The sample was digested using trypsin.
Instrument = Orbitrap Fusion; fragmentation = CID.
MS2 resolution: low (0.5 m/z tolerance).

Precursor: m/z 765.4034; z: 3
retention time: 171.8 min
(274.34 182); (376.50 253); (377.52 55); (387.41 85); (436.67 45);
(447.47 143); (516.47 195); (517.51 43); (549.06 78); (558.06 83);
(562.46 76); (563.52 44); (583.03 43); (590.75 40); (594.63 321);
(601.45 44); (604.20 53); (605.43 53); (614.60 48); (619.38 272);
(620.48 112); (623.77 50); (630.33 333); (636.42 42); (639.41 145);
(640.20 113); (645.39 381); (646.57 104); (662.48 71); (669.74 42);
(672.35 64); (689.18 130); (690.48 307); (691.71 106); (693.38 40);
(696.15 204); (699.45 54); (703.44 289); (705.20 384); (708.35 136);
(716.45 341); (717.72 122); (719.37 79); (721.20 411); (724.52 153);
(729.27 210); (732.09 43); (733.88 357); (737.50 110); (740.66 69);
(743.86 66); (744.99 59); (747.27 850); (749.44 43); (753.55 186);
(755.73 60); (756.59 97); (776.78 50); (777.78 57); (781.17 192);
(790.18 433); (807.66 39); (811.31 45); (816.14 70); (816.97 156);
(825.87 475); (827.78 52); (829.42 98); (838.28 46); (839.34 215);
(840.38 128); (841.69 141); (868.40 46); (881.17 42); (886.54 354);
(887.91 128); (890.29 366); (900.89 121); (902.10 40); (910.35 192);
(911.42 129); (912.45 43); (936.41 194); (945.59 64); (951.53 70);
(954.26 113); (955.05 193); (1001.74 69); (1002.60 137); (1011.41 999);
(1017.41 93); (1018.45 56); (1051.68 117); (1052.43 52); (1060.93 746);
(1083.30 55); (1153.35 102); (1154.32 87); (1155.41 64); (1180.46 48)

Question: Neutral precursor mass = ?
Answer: That works out to 2293.188 Da: (m/z − 1.00728) × 3.

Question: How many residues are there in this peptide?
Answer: The peptide has 17 residues.

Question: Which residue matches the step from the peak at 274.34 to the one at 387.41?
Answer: It works out to 113.07, which fits leucine or isoleucine (L/I) (residue mass 113.08).

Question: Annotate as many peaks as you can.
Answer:
274.34	y_2
387.41	y_3
516.47	y_4
517.51	y_4 iso1
558.06	b_7++
630.33	b_8-H2O++
639.41	b_8++
645.39	y_5
646.57	y_5 iso1
672.35	y_11++
699.45	y_6-NH3
705.20	b_9++
716.45	y_6
724.52	b_10-H2O++
781.17	b_11-H2O++
790.18	b_11++
825.87	b_12++
829.42	y_7
886.54	y_8
890.29	b_13++
951.53	b_6
1011.41	b_15++
1017.41	y_9
1018.45	y_9 iso1
1051.68	b_16-H2O++
1060.93	b_16++

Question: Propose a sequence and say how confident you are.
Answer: TK(+229.16)YSLEYYMGLAEELVR (near certain, 99%)

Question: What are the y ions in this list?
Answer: y2, y3, y4, y5, y6, y7, y8, y9 and y11.

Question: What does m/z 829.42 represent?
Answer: The signal at m/z 829.42 corresponds to y_7, namely the last 7 residues (LAEELVR), charge 1+.

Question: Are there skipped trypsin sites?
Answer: Missed cleavages: 1; C-terminal to K2.

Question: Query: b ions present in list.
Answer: b6, b7, b8, b9, b11, b12, b13, b15 and b16.